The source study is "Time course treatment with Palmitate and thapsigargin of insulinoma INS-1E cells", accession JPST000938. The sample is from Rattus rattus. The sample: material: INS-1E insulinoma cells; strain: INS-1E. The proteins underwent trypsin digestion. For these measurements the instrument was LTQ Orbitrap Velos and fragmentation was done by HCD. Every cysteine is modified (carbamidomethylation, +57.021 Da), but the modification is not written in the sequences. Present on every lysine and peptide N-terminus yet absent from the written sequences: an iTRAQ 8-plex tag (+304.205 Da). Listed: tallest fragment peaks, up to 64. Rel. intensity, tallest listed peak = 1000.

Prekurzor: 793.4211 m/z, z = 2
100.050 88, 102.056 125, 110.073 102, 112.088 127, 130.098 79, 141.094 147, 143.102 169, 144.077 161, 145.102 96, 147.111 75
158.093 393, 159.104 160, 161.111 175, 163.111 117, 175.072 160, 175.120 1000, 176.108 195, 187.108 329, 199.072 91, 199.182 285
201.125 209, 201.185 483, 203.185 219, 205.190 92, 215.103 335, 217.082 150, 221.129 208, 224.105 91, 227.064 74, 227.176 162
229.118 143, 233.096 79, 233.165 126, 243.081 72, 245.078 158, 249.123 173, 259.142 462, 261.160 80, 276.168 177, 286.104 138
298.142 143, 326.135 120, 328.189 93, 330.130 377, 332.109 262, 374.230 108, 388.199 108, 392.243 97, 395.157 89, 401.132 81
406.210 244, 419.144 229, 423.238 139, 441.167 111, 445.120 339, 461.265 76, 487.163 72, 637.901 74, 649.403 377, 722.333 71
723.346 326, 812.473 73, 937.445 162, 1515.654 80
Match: SSEDVDIIFTR
ID confidence: almost certain, 99%
Competing matches: none
Modifications: only the fixed ones; Calculated monoisotopic mass: 1584.8302 Da; Intensity explained: 38%; Protein: Rap guanine nucleotide exchange factor 4 (Rapgef4, D3KR63); Residues: 27-37
Identified fragments:
175.120	y1
259.142	y2-NH3
158.093	y1-NH3
649.403	y5
330.130	int. DVD
723.346	b4
332.109	int. SED
406.210	y3-NH3
276.168	y2
937.445	b6
423.238	y3
112.088	R-NH3 immonium
102.056	E immonium
392.243	b1
328.189	int. VDI
461.265	b2-H2O